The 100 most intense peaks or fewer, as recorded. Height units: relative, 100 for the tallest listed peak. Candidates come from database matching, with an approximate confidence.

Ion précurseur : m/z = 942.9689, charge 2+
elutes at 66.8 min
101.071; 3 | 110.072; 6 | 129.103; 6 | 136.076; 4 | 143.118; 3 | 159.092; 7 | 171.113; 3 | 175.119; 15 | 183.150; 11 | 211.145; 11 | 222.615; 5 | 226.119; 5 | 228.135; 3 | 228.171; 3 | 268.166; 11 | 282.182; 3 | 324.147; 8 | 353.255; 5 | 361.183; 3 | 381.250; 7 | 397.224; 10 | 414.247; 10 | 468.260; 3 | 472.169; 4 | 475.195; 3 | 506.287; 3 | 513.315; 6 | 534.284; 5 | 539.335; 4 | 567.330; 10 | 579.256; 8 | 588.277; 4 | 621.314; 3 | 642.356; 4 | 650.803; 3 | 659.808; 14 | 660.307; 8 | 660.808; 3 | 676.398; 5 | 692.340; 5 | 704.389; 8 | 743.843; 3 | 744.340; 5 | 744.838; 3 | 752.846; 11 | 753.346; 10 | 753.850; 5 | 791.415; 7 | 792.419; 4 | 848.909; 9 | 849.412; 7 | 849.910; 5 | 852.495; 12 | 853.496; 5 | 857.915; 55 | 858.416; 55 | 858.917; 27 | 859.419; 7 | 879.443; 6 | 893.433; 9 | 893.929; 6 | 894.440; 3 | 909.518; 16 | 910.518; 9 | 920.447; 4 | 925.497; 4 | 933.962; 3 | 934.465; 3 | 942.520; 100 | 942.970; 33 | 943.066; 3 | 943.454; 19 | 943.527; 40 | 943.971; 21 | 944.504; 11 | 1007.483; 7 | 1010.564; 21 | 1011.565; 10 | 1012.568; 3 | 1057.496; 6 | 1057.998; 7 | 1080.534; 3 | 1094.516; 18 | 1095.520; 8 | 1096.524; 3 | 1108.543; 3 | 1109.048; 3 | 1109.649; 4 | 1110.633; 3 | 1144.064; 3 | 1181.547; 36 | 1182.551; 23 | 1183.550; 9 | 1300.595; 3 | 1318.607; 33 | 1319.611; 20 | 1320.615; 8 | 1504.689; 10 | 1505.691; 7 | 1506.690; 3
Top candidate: VAPLWHSSSEVISMADR
Probability: 0.99
Molecular formula: C82H129N23O26S; Theoretical neutral mass: 1883.9200 Da; Error: +1.7 ppm; Cleavages seen: 13 of 16; From protein: Signal-induced proliferation-associated 1-like protein 1 (SIPA1L1, O43166); Protein positions: 1359-1375; Taxon: Homo sapiens; Precursor neutral mass: 1883.923 Da
Peak assignments: 110.072 imm H, 143.118 a2, 159.092 imm W, 171.113 b2, 175.119 y1, 183.150 internal PL-28, 211.145 internal PL, 268.166 b3, 282.182 internal APL, 324.147 internal WH, 353.255 a4, 361.183 y3, 381.250 b4, 397.224 internal PLW, 468.260 internal APLW, 475.195 y4-17, 534.284 internal PLWH, 539.335 a5, 567.330 b5, 579.256 y5, 621.314 internal PLWHS, 650.803 y12-18^2, 659.808 y12^2, 660.307 y12^2+i, 660.808 y12^2+2i, 676.398 a6, 692.340 y6, 704.389 b6, 743.843 y13-18^2, 744.340 y13-17^2, 744.838 y13-17^2+i, 752.846 y13^2, 753.346 y13^2+i, 753.850 y13^2+2i, 791.415 b7, 792.419 b7+i, 848.909 y15-18^2, 849.412 y15-18^2+i, 849.910 y15-18^2+2i, 857.915 y15^2, 858.416 y15^2+i, 858.917 y15^2+2i, 859.419 y15^2+3i, 893.433 y16^2, 893.929 y16^2+i, 920.447 y8, 933.962 prec-18^2, 934.465 prec-18^2+i, 942.970 prec^2, 1007.483 y9, 1181.547 y11, 1182.551 y11+i, 1183.550 y11+2i, 1300.595 y12-18, 1318.607 y12, 1319.611 y12+i, 1320.615 y12+2i, 1504.689 y13, 1505.691 y13+i, 1506.690 y13+2i

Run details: In terms of species, the sample is from Homo sapiens. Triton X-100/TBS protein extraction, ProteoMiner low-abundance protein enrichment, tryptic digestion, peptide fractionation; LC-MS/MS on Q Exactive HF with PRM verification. Conditions of this sample: material: kidney tissue; method: LC-MS/MS, Q Exactive HF. Peptides were generated by digestion with trypsin. Fragmentation was carried out by HCD.